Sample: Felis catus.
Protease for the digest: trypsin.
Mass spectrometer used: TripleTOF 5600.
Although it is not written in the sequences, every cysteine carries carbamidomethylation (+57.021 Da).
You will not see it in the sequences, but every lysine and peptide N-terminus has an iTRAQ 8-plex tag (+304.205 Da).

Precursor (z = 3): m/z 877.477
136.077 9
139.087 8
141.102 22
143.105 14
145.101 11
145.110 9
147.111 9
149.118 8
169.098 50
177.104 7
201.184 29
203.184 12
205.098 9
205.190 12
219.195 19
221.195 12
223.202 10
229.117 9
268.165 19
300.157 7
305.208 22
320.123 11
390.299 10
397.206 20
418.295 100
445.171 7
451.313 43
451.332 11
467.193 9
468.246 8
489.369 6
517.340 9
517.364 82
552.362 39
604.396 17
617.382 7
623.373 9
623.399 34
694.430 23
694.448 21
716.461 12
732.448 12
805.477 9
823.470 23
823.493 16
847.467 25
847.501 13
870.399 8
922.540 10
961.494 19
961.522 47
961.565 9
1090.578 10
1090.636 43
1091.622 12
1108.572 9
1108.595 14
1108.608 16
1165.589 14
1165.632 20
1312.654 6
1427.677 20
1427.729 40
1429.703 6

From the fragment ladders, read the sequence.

The precursor at m/z 877.477, charge 3+, has a neutral mass of 2629.409 Da.

y series from the C-terminal end, starting value H2O + H+ (19.018):
y1 451.313: +432.295 = K(+304.21)
y2 552.362: +101.049 = T
y3 623.399: +71.037 = A
y4 694.448: +71.049 = A
y5 823.493: +129.045 = E
y? 1090.636: +267.143 = a gap that this step does not resolve
MH+ exceeds the last y ion by 1539.78, corresponding to a gap that this step does not resolve

The b series is read from the N-terminus and starts from a proton (1.007):
b1 418.295: +417.288 = L/I with the terminal +304.21
b2 517.364: +99.069 = V
b3 604.396: +87.032 = S
b4 732.448: +128.052 = Q
b5 847.467: +115.019 = D
b6 961.522: +114.055 = N
b7 1108.595: +147.073 = F
b8 1165.632: +57.037 = G
b10 1427.729: +262.097 = possibly D + F, or M + M (order not shown)

From b 1427.729, y 1090.636 and the neutral mass: 113.06 = L/I

These steps get as far as LVSQDNFG<gap 262.097>L<gap 267.143>EAATK, leaving the gaps open. L stands for leucine or isoleucine, which have the same mass.

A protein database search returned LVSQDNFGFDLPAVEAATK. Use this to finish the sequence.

262.097 = FD (calculated 262.095)
267.143 = PAV (calculated 267.158)
Peptide mass: 2629.421 Da (calculated).

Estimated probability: 99%
Annotated peaks:
418.295	b1
517.364	b2
169.098	int PA
961.522	b6
1090.636	y8
451.313	y1
1427.729	b10
552.362	y2
623.399	y3
847.467	b5
141.102	int PA-CO
694.448	y4
397.206	int DLPA
1165.632	b8
268.165	int PAV
604.396	b3
823.493	y5
1108.595	b7
732.448	b4
320.123	int GFD
390.299	a1
922.540	y6
1090.578	b7-H2O
467.193	int FGFD
205.098	int FG
805.477	y5-H2O
229.117	int DL
468.246	int PAVEA
489.369	a2